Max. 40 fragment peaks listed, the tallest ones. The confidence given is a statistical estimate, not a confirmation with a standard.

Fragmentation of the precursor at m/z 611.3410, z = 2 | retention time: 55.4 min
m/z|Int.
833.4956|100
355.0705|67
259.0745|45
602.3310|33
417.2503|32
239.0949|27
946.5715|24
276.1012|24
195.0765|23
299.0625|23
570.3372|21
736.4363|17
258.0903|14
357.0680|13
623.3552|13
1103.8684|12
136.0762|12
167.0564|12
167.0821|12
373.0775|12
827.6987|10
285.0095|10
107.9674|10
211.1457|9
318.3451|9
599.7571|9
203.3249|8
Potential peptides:
  QM[+15.9949]LPLNTNIR[+6.0201]	good
Modifications: oxidation on M2 and a heavy SILAC label on R10
Share of listed intensity explained: 52%
Cleavages seen: 4 of 9
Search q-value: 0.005
Protein: Exportin-1 (XPO1, O14980)
Location: 296-305
Species: Homo sapiens
Order taken from the database: Q1-M2, N6-R10
Assigned peaks: [(833.4956, "y7"), (259.0745, "b2-NH3"), (602.3310, "prec-H2O²⁺"), (417.2503, "y7²⁺"), (946.5715, "y8"), (276.1012, "b2"), (736.4363, "y6"), (258.0903, "b2-H2O"), (623.3552, "y5"), (211.1457, "int(LP)")]

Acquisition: organism=Homo sapiens. Quantitative proteomic characterization of stomach (gastric) cancer cell lines using a SILAC-labelled reference proteome as an internal standard. Several gastric cancer cell lines (SNU-1, SNU-5, SNU-16, MKN-45, MKN-74) were analysed with replicates and peptide fractionation. Experimental condition: strain: MKN-45; material: cells; health: stomach cancer; fraction: fraction 7. Digestion protease: trypsin. How were the spectra acquired? On Q Exactive, using HCD.